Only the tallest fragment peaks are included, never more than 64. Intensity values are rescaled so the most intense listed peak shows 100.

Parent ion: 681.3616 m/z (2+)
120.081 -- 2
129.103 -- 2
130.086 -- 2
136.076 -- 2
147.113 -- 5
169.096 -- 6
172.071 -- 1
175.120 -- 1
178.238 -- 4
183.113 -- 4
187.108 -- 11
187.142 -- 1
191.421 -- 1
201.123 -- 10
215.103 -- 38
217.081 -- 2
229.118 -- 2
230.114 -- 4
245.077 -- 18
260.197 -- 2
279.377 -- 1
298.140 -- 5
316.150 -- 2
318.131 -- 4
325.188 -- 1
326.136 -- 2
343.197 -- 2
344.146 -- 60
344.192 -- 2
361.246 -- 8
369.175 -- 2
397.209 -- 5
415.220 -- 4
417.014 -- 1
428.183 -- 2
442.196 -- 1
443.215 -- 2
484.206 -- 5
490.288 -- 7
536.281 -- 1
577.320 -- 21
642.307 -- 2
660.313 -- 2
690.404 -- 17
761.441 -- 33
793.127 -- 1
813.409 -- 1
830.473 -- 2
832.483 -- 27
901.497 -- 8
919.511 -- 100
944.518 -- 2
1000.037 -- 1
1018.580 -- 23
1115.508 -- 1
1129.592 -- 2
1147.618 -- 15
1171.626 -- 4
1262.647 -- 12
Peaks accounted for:
* 147.113 = y1
* 260.197 = y2
* 361.246 = y3
* 490.288 = y4
* 577.320 = y5
* 690.404 = y6
* 761.441 = y7
* 832.483 = y8
* 919.511 = y9
* 1018.580 = y10
* 1147.618 = y11
* 1262.647 = y12
* 215.103 = b2
* 344.146 = b3
* 443.215 = b4
* 129.103 = y1-H2O
* 130.086 = y1-NH3
* 901.497 = y9-H2O
* 326.136 = b3-H2O
* 187.108 = a2
* 316.150 = a3
* 415.220 = a4
* 183.113 = internal IS-H2O
* 201.123 = internal IS
* 217.081 = internal SE
* 229.118 = internal EV
* 230.114 = internal SAA
* 245.077 = internal DE
* 318.131 = internal SET
* 343.197 = internal SAAI
ID: VDEVSAAISETLK - 99%
Modified residues: none; Theoretical neutral mass: 1360.7086 Da; Matched intensity: 87%; Bonds covered: 12 of 12; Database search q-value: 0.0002; Organism: Trichoplusia ni

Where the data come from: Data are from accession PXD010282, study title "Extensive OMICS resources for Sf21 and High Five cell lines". Species in the dataset: Spodoptera frugiperda and Trichoplusia ni. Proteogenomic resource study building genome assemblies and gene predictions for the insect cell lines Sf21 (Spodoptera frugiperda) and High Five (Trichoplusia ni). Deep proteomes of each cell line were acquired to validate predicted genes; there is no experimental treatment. Conditions of this sample: strain: High Five; material: cells; extract: tryptic peptides, high pH reversed-phase prefractionated; method: MaxQuant Andromeda peak list, HCD FTMS. Peptides were produced with trypsin as the protease. Fragment m/z values are singly charged equivalents where a charge could be assigned, and as recorded otherwise.